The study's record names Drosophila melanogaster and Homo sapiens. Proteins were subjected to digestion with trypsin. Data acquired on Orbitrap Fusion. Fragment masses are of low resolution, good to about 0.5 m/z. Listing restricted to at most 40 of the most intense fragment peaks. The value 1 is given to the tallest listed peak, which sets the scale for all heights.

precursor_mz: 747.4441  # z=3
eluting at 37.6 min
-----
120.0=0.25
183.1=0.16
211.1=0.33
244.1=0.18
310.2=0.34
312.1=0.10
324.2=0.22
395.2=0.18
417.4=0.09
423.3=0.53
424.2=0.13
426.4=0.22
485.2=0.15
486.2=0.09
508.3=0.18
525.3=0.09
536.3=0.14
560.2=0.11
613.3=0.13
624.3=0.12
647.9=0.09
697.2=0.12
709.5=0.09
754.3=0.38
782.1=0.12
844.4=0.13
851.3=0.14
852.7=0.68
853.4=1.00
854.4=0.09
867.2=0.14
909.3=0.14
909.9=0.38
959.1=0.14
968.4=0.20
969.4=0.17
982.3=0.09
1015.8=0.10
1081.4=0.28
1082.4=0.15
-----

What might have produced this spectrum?
LPLVLPTLVNVLTLGHAEAGGR (almost certain, 99%)

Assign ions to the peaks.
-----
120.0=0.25 n/a
183.1=0.16 a2+
211.1=0.33 b2+
244.1=0.18 n/a
310.2=0.34 n/a
312.1=0.10 n/a
324.2=0.22 b3+
395.2=0.18 a4+
417.4=0.09 n/a
423.3=0.53 b4+
424.2=0.13 b4+ iso1
426.4=0.22 n/a
485.2=0.15 n/a
486.2=0.09 n/a
508.3=0.18 a5+
525.3=0.09 n/a
536.3=0.14 b5+
560.2=0.11 y6+
613.3=0.13 n/a
624.3=0.12 n/a
647.9=0.09 y13++
697.2=0.12 y7+
709.5=0.09 n/a
754.3=0.38 y8+
782.1=0.12 n/a
844.4=0.13 n/a
851.3=0.14 n/a
852.7=0.68 n/a
853.4=1.00 y17++
854.4=0.09 n/a
867.2=0.14 y9+
909.3=0.14 n/a
909.9=0.38 y18++
959.1=0.14 y19++
968.4=0.20 y10+
969.4=0.17 n/a
982.3=0.09 n/a
1015.8=0.10 y20++
1081.4=0.28 y11+
1082.4=0.15 y11+ iso1
-----

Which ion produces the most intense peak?
It is y17++ at m/z 853.4: the last 17 residues (PTLVNVLTLGHAEAGGR), charge 2+.

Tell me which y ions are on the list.
y6, y7, y8, y9, y10, y11, y13, y17, y18, y19 and y20.

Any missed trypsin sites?
No missed sites.

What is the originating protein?
Uncharacterized protein (Dmel\CG4554, Q9W246, Drosophila melanogaster), residues 2333 to 2354.